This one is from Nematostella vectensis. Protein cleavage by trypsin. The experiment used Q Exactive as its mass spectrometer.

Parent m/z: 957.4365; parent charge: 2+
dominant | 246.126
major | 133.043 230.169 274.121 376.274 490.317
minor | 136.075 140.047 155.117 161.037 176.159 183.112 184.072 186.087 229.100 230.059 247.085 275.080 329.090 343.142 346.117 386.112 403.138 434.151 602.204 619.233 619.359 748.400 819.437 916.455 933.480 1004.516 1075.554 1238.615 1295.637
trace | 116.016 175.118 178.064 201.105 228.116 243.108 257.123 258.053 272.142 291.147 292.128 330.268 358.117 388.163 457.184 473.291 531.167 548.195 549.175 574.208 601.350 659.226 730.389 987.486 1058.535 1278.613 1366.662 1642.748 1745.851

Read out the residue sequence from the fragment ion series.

A neutral mass of 1912.858 Da follows from the precursor at m/z 957.4365 with charge 2+.

For the y series, read from the C-terminus and start from water plus a proton (19.018):
y1 376.274: +357.256 = K(+229.16)
y2 490.317: +114.043 = N
y3 619.359: +129.042 = E
y4 748.400: +129.041 = E
y5 819.437: +71.037 = A
y6 933.480: +114.043 = N
y7 1004.516: +71.036 = A
y8 1075.554: +71.038 = A
y9 1238.615: +163.061 = Y
y10 1295.637: +57.022 = G
y11 1366.662: +71.025 = A
Whole peptide (MH+) minus the last y ion: 547.20 = a gap (residues unknown)

b ions: N-terminus first, starting mass one proton (1.007):
b2 274.121: +273.114 = tentatively C(+57.02) + L/I, or S + W, order unknown
b3 434.151: +160.030 = C(+57.02)
b4 548.195: +114.044 = N
b5 619.233: +71.038 = A

Together the steps give <gap 273.114>C(+57.02)NAGYAANAEENK(+229.16), with each open stretch written as its mass.

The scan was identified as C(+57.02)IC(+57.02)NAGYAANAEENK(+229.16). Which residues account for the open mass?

- C(+57.02)I: calculated 273.115, observed 273.114
Its calculated mass is 1912.861 Da, and the precursor gives 1912.858.

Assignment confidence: 0.99
Peak assignments:
| m/z | ion |
|---|---|
| 246.126 | a2 |
| 230.169 | intact tag |
| 133.043 | a1 |
| 274.121 | b2 |
| 490.317 | y2 |
| 376.274 | y1 |
| 346.117 | C(+57.02)NA internal |
| 275.080 | C(+57.02)N internal |
| 819.437 | y5 |
| 619.359 | y3 |
| 1004.516 | y7 |
| 1075.554 | y8 |
| 933.480 | y6 |
| 748.400 | y4 |
| 434.151 | b3 |
| 1295.637 | y10 |
| 403.138 | C(+57.02)NAG internal |
| 186.087 | NA internal |
| 602.204 | b5-NH3 |
| 136.075 | immonium Y |
| 247.085 | C(+57.02)N-CO internal |
| 1238.615 | y9 |
| 916.455 | y6-NH3 |
| 619.233 | b5 |
| 601.350 | y3-H2O |
| 292.128 | AGY internal |
| 1058.535 | y8-NH3 |
| 987.486 | y7-NH3 |
| 243.108 | NAG internal |
| 531.167 | b4-NH3 |
| 1278.613 | y10-NH3 |
| 257.123 | AAN internal |
| 473.291 | y2-NH3 |
| 659.226 | b6-NH3 |
| 1366.662 | y11 |
| 730.389 | y4-H2O |
| 548.195 | b4 |
| 388.163 | IC(+57.02)N internal |